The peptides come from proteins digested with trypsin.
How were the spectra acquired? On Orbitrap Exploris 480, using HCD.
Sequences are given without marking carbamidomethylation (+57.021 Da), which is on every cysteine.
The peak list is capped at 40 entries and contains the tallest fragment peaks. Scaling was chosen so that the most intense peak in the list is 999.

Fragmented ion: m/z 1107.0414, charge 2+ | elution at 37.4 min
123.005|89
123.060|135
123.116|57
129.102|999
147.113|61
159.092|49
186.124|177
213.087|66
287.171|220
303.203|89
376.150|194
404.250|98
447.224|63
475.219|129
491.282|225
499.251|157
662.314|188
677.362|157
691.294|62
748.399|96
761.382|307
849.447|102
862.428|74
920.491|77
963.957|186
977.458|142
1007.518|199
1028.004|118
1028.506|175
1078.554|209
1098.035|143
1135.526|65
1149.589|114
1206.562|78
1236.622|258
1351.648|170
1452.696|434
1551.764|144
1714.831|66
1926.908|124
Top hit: TGKPDYVTDSAASATAWSTGVK
Match probability: 99%
Other contenders: -
Mods: none; Theoretical neutral mass: 2212.0648 Da; Precursor error: +1.6 ppm; Cleavages seen: 18 of 21; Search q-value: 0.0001; Neutral mass: 2212.068 Da
Fragment ions: 129.102: y1-H2O, 1452.696: y15, 761.382: b7, 1236.622: y13, 491.282: y5, 287.171: b3, 1078.554: y11, 1007.518: y10, 376.150: int. PDY, 662.314: b6, 963.957: y19++, 186.124: int. GK, 1028.506: y20++ isotope, 1351.648: y14, 499.251: b5, 677.362: y6, 1551.764: y16, 1098.035: precursor-H2O++, 977.458: b9, 475.219: int. PDYV, 1926.908: y19, 1028.004: y20++, 1149.589: y12, 849.447: y8, 404.250: y4, 748.399: y7, 303.203: y3, 1206.562: b12, 920.491: y9, 862.428: b8, 213.087: int. PD, 1714.831: y17, 1135.526: b11, 691.294: int. PDYVTD, 147.113: y1, 159.092: Imm-W